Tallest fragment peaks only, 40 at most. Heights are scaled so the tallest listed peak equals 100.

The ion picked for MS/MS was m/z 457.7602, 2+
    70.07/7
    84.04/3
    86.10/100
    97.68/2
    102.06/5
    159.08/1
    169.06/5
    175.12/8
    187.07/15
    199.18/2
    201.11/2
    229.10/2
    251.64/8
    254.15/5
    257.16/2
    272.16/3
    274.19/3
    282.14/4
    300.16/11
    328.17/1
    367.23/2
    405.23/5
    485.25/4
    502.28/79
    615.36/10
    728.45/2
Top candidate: EGLLPMVR
Confidence: 99%
Modifications: none; Calculated monoisotopic mass: 913.5055 Da; Intensity explained: 96%; Cleavages seen: 6 of 7; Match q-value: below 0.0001; Species: Leishmania tarentolae
Labelled peaks: immonium L/I (86.10); y4 (502.28); b2 (187.07); b3 (300.16); y5 (615.36); y1 (175.12); y4++ (251.64); immonium P (70.07); y3 (405.23); a1 (102.06); b2-H2O (169.06); b3-H2O (282.14); y4-NH3 (485.25); immonium E-H2O (84.04); y2 (274.19); a3 (272.16); internal PM (229.10); y2-NH3 (257.16); y6 (728.45); internal PM-CO (201.11); a2 (159.08); internal PMV (328.17)

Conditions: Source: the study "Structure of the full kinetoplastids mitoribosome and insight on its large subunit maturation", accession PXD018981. Organisms in this study: Leishmania tarentolae and Trypanosoma cruzi cruzi. The digestion used trypsin. Recorded with HCD fragmentation (instrument: Q Exactive).